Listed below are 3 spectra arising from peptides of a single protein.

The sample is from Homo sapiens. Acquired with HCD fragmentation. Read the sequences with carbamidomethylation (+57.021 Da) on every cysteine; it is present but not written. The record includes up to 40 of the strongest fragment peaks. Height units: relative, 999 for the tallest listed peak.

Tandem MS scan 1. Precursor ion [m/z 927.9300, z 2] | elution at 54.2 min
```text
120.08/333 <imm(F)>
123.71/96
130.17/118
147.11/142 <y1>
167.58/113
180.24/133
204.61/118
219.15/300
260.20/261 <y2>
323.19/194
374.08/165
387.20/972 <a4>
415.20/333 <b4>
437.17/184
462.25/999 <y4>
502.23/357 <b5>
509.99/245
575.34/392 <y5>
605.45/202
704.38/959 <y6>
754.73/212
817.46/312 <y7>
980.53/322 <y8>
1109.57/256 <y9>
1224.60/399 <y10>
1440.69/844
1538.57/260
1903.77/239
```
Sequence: [-17.0265]-QGFVSEDEYLEISDIK
Probability: 90%

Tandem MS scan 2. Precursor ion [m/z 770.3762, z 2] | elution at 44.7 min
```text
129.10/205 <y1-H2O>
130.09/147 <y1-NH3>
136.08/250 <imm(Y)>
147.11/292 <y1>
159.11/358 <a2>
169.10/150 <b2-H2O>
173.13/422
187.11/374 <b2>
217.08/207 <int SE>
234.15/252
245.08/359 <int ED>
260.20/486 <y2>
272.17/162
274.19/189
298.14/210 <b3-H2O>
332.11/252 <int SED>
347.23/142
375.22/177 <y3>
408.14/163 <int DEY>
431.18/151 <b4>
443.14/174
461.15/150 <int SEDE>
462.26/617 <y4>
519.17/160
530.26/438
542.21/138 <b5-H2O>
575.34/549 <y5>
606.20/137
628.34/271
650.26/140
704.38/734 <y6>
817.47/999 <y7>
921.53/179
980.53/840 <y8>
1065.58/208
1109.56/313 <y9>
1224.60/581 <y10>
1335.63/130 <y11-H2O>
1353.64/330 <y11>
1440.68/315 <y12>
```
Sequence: VSEDEYLEISDIK
Probability: 99%

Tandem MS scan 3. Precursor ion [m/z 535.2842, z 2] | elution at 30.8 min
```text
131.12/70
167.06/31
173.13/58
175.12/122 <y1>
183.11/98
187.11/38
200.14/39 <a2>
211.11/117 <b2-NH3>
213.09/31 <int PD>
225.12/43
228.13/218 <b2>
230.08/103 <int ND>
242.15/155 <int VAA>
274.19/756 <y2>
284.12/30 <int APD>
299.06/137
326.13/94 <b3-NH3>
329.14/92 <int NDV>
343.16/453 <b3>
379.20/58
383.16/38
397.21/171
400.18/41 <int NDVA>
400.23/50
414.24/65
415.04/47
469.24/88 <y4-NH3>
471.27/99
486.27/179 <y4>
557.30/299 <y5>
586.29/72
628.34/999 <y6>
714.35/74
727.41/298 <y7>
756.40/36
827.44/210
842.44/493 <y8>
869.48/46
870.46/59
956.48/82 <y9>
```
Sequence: LNDVAAPDVR
Probability: 99%

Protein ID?
Opioid-binding protein/cell adhesion molecule (OPCML, Q14982).

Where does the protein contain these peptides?
QGFVSEDEYLEISDIK (178-193), VSEDEYLEISDIK (181-193), LNDVAAPDVR (205-214).

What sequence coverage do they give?
8% of the sequence (26 out of 345 residues).